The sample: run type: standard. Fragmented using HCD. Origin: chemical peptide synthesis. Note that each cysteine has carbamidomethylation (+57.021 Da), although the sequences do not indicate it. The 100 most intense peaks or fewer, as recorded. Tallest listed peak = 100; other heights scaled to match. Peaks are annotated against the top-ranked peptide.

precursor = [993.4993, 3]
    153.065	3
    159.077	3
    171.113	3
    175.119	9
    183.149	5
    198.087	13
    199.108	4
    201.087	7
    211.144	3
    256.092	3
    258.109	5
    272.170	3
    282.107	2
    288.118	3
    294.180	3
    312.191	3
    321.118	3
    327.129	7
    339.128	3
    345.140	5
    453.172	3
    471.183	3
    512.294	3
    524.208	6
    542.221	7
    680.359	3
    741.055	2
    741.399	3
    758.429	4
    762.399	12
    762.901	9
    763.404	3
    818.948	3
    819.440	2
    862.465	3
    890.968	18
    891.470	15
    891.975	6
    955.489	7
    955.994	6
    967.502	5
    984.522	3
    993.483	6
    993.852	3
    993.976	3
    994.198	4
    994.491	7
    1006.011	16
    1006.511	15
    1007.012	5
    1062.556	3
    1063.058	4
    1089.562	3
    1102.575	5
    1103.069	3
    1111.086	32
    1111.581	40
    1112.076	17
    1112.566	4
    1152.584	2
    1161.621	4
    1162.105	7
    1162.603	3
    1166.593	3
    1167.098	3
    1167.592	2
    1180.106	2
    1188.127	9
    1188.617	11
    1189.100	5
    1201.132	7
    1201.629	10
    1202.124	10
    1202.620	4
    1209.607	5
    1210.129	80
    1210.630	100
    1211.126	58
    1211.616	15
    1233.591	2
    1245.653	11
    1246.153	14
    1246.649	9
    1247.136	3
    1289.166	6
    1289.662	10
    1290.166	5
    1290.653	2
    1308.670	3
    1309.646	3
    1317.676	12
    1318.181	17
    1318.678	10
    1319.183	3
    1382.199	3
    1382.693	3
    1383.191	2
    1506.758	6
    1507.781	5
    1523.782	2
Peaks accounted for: [(159.077, "int. SA"), (171.113, "int. PT-CO"), (175.119, "y1"), (183.149, "int. PL-CO"), (198.087, "b3-H2O"), (199.108, "int. PT"), (201.087, "int. AE"), (211.144, "int. PL"), (258.109, "int. AEG"), (288.118, "int. SAE"), (294.180, "int. TPL-H2O"), (312.191, "int. TPL"), (327.129, "b4-H2O"), (345.140, "b4"), (471.183, "b6-H2O"), (512.294, "y4-NH3"), (542.221, "b7-H2O"), (741.399, "y6-NH3"), (758.429, "y6"), (762.399, "y14^2"), (762.901, "y14^2+i"), (763.404, "y14^2+2i"), (818.948, "y15^2"), (862.465, "y16^2"), (890.968, "y17^2"), (891.470, "y17^2+i"), (891.975, "y17^2+2i"), (955.489, "y18^2"), (955.994, "y18^2+i"), (967.502, "y8-NH3"), (984.522, "y8"), (1006.011, "y19^2"), (1006.511, "y19^2+i"), (1007.012, "y19^2+2i"), (1062.556, "y20^2"), (1063.058, "y20^2+i"), (1102.575, "y21-NH3^2"), (1103.069, "y21-NH3^2+i"), (1111.086, "y21^2"), (1111.581, "y21^2+i"), (1112.076, "y21^2+2i"), (1152.584, "y10-NH3"), (1161.621, "y22^2"), (1201.132, "y23-H2O^2"), (1201.629, "y23-H2O^2+i"), (1202.124, "y23-H2O^2+2i"), (1202.620, "y23-H2O^2+3i"), (1209.607, "y11-NH3"), (1210.129, "y23^2"), (1210.630, "y23^2+i"), (1211.126, "y23^2+2i"), (1245.653, "y24^2"), (1246.153, "y24^2+i"), (1246.649, "y24^2+2i"), (1289.166, "y25^2"), (1289.662, "y25^2+i"), (1290.166, "y25^2+2i"), (1308.670, "y12-NH3"), (1317.676, "y26^2"), (1318.181, "y26^2+i"), (1318.678, "y26^2+2i"), (1319.183, "y26^2+3i"), (1382.199, "y27^2"), (1382.693, "y27^2+i"), (1383.191, "y27^2+2i"), (1506.758, "y14-NH3"), (1523.782, "y14")]
Match: GSAEGSAPTPLTEGSLPTVGNAPETQPTRR (high, 99%)
PTMs: none
Intensity explained: 84%
Observed mass: 2977.476 Da
Order taken from the database: G1-A3, P17-A22, P23-E24, T25-R29